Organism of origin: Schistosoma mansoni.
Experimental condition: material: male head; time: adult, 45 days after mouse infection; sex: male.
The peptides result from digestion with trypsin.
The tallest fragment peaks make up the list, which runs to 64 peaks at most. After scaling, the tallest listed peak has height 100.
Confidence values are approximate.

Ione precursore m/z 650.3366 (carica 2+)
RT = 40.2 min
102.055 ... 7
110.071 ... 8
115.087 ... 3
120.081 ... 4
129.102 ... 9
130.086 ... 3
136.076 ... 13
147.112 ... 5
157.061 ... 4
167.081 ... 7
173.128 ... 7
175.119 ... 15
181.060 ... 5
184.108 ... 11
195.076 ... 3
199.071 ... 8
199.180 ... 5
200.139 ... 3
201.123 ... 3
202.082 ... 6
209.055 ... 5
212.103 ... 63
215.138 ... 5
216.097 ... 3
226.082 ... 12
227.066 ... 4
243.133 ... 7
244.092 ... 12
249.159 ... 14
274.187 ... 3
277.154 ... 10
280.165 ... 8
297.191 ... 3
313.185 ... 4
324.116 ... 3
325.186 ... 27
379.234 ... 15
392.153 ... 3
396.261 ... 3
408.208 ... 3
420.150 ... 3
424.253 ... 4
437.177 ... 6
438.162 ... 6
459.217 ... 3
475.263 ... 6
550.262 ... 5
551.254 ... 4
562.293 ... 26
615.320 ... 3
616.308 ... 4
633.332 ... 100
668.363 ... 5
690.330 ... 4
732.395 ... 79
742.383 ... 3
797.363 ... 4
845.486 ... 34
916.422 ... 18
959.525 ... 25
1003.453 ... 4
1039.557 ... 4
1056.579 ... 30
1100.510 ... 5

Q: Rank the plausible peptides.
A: ENPNLVASSNVR - very strong

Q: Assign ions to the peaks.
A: 102.055 [a1] | 175.119 [y1] | 184.108 [int. NP-CO] | 202.082 [int. SN] | 212.103 [int. NP] | 216.097 [a2] | 226.082 [b2-H2O] | 227.066 [b2-NH3] | 244.092 [b2] | 274.187 [y2] | 324.116 [b3-NH3] | 325.186 [int. PNL] | 424.253 [int. PNLV] | 437.177 [b4-H2O] | 438.162 [b4-NH3] | 475.263 [y4] | 550.262 [b5-H2O] | 562.293 [y5] | 615.320 [y6-H2O] | 616.308 [y6-NH3] | 633.332 [y6] | 732.395 [y7] | 845.486 [y8] | 959.525 [y9] | 1039.557 [y10-NH3] | 1056.579 [y10]

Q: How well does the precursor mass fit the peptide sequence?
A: The computed m/z is 650.3362; the error is therefore +0.6 ppm.

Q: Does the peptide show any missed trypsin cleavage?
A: Count: 0.

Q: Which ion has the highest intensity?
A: m/z 633.332, ion y6, the last 6 residues (ASSNVR), charge 1+.